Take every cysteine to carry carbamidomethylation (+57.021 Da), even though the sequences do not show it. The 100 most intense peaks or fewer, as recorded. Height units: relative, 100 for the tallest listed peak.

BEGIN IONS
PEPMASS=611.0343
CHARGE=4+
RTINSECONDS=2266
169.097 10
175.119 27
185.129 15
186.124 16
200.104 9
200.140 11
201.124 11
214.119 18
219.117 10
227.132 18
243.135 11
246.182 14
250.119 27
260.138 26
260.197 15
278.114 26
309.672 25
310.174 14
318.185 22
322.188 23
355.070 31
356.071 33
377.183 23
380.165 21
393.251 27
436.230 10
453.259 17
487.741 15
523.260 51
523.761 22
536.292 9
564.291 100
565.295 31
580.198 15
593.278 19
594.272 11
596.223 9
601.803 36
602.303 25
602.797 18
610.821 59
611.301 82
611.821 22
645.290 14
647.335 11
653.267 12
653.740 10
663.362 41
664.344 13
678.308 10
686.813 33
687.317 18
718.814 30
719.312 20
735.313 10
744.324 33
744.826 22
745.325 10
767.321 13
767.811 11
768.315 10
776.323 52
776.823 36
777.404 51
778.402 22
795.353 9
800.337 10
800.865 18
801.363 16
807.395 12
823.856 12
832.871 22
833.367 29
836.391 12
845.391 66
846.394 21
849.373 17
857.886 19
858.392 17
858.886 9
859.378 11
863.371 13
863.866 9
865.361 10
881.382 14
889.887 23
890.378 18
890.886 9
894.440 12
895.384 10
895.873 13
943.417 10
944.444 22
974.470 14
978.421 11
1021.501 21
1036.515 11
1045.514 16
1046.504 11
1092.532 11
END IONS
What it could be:
#1 LAHGGQVNLDM[Oxidation]EDHRDEDFVK (secure)
Elemental formula: C102H157N31O37S
Bonds covered: 13 of 20
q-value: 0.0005
Species: Homo sapiens
Peak annotations: b6 = 564.291, b15++ = 845.391, y12++ = 776.323, y8++ = 523.260, b8 = 777.404, b7 = 663.362, y12++ M+1 = 776.823, y11-CH4SO++ = 686.813, y12-CH4SO++ = 744.324, b6 M+1 = 565.295, y11++ = 718.814, y13++ M+1 = 833.367, y3 = 393.251, y14++ = 889.887, b3 = 322.188, y8++ M+1 = 523.761, b8 M+1 = 778.402, y12-CH4SO++ M+1 = 744.826, y13++ = 832.871, y11++ M+1 = 719.312, y14-CH4SO++ = 857.886, y13-CH4SO++ = 800.865, y11-CH4SO++ M+1 = 687.317, y14-CH4SO++ M+1 = 858.392, y13-CH4SO++ M+1 = 801.363, y8 = 1045.514, b2 = 185.129, y10++ = 645.290, y2 = 246.182, y14-NH3++ = 881.382, y12-H2O++ = 767.321, b15-H2O++ = 836.391, y13-H2O++ = 823.856, y12-NH3++ = 767.811, y12-NH3++ M+1 = 768.315, y6-NH3 = 735.313, b5 = 436.230, y12-CH4SO++ M+2 = 745.325, a6 = 536.292, y14-CH4SO++ M+2 = 858.886

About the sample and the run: Species sampled: Homo sapiens. Experimental condition: treatment: vehicle (DMSO); time: 7 h; method: label-free. Enzymatic digestion was performed using trypsin. The fragmentation method was HCD.